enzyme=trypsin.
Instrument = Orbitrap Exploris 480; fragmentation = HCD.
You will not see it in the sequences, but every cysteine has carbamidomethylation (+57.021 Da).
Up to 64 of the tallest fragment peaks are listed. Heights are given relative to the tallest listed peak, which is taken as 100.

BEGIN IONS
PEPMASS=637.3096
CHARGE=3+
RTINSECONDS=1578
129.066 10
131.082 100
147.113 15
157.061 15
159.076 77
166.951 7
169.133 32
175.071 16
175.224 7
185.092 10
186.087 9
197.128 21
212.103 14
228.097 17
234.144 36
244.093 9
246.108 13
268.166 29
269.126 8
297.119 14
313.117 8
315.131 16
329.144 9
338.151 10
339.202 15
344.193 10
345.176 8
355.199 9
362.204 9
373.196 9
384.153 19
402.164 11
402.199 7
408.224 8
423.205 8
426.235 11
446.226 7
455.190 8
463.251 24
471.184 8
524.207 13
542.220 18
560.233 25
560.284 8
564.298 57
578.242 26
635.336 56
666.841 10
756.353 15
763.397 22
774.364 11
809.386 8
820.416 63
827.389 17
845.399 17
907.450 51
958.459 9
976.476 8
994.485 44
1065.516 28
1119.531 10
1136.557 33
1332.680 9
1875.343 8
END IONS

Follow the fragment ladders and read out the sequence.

The 3+ precursor ion, m/z 637.3096, has neutral mass 1908.907 Da.

Reading the y ions from the C-terminus, with water plus a proton (19.018) as the start:
y1 147.113: +128.095 = K
y2 234.144: +87.031 = S
y3 362.204: +128.060 = Q
y4 463.251: +101.047 = T
y5 564.298: +101.047 = T
y6 635.336: +71.038 = A
y7 763.397: +128.061 = Q
y8 820.416: +57.019 = G
y9 907.450: +87.034 = S
y10 994.485: +87.035 = S
y11 1065.516: +71.031 = A
y12 1136.557: +71.041 = A
y14 1332.680: +196.123 = a gap that fits P + V (order open)
Final y -> MH+: 577.23 = a gap, not read here

b ladder, starting at 1.007 for a proton, read from the N-terminus:
b2 159.076: +158.069 = a gap that fits A + S, or G + T (order open)
b3 246.108: +87.032 = S
b 578.242: +332.134 = a gap, not read here
b 774.364: +196.122 = a gap that fits P + V (order open)
b 845.399: +71.035 = A

So far the sequence reads <158.069>S<332.134><196.122>AASSGQATTQSK, with masses in place of the unread parts.

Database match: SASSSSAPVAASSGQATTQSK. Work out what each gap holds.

- SA: calculated 158.069, observed 158.069
- SSSA: calculated 332.133, observed 332.134
- PV: calculated 196.121, observed 196.122
Its calculated mass is 1908.902 Da, and the precursor gives 1908.907.

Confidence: high
Fragment annotation: 147.113 = y(1) | 234.144 = y(2) | 362.204 = y(3) | 463.251 = y(4) | 564.298 = y(5) | 635.336 = y(6) | 763.397 = y(7) | 820.416 = y(8) | 907.450 = y(9) | 994.485 = y(10) | 1065.516 = y(11) | 1136.557 = y(12) | 1332.680 = y(14) | 666.841 = y(14)^2 | 159.076 = b(2) | 246.108 = b(3) | 578.242 = b(7) | 774.364 = b(9) | 845.399 = b(10) | 344.193 = y(3)-18 | 345.176 = y(3)-17 | 446.226 = y(4)-17 | 373.196 = y(7)-18^2 | 402.199 = y(8)-17^2 | 976.476 = y(10)-18 | 1119.531 = y(12)-17 | 228.097 = b(3)-18 | 315.131 = b(4)-18 | 402.164 = b(5)-18 | 560.233 = b(7)-18 | 756.353 = b(9)-18 | 827.389 = b(10)-18 | 131.082 = a(2) | 157.061 = internal SS-18 | 169.133 = internal PV-28 | 175.071 = internal SS | 186.087 = internal GQ | 197.128 = internal PV | 268.166 = internal APV | 339.202 = internal APVA | 355.199 = internal SAPV | 426.235 = internal PVAAS